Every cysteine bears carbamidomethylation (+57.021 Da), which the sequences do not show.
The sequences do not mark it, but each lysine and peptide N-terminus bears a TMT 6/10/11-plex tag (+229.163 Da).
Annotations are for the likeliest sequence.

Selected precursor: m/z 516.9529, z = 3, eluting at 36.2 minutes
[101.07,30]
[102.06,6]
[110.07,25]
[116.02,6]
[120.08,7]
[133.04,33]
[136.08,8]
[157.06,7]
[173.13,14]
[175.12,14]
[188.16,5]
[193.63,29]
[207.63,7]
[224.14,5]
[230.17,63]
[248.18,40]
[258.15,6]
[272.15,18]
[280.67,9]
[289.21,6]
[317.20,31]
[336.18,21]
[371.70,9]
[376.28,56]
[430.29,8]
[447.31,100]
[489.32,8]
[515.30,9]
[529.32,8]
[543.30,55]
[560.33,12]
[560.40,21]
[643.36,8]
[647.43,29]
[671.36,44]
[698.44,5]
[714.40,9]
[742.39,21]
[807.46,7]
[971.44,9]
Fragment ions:
* 447.31 = y(2)
* 230.17 = cleaved tag
* 376.28 = y(1)
* 543.30 = b(3)
* 671.36 = b(4)
* 133.04 = imm C(cam)
* 317.20 = b(1)
* 101.07 = imm Q
* 647.43 = y(4)
* 742.39 = b(5)
* 560.40 = y(3)
* 515.30 = a(3)
* 714.40 = a(5)
* 971.44 = b(7)-18
* 430.29 = y(2)-17
* 643.36 = a(4)
* 807.46 = y(5)
* 102.06 = imm E
* 289.21 = a(1)
Proposed peptide: SPEQACSLAK
Confidence: confident
Elemental formula: C60[13C]8H115N15[15N]2O21S; Bonds covered: 8 of 9; Protein: Tyrosine 3-monooxygenase/tryptophan 5-monooxygenase activation protein, beta polypeptide a (YWHAB, A0A669C4V7); Location: 184-193; Peptide ends: one end was not made by the enzyme

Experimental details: Source species: Oreochromis niloticus niloticus. Conditions of this sample: fraction: 10. Protease for the digest: trypsin. MS2 spectra: HCD, acquired on Q Exactive.